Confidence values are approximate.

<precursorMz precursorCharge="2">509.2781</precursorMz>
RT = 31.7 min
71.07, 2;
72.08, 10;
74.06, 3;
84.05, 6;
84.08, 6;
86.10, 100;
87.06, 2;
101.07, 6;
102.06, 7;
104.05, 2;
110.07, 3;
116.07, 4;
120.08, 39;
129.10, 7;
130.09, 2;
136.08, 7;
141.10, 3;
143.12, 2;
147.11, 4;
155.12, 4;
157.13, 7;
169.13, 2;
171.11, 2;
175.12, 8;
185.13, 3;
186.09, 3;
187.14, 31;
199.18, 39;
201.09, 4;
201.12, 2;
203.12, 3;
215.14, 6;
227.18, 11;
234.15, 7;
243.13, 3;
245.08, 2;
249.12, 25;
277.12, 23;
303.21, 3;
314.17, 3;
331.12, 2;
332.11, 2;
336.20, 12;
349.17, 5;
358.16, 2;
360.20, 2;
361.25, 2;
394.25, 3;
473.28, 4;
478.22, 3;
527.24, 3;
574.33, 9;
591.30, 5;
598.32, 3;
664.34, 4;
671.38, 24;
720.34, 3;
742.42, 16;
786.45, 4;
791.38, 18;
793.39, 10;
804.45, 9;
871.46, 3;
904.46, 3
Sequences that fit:
  LLAELEDSK: 0.99
Modified residues: none
Share of listed intensity explained: 42%
Precursor neutral mass: 1016.542 Da
Annotated peaks:
84.05 immonium E-H2O
84.08 immonium K-NH3
86.10 immonium L/I
102.06 immonium E
129.10 y1-H2O+
130.09 y1-NH3+
147.11 y1+
199.18 a2+
227.18 b2+
234.15 y2+
314.17 int. LAE
332.11 int. EDS
349.17 y3+
358.16 int. LED
478.22 y4+
591.30 y5+
720.34 y6+
791.38 y7+
904.46 y8+

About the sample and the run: Protease for the digest: trypsin. Fragmentation method: HCD.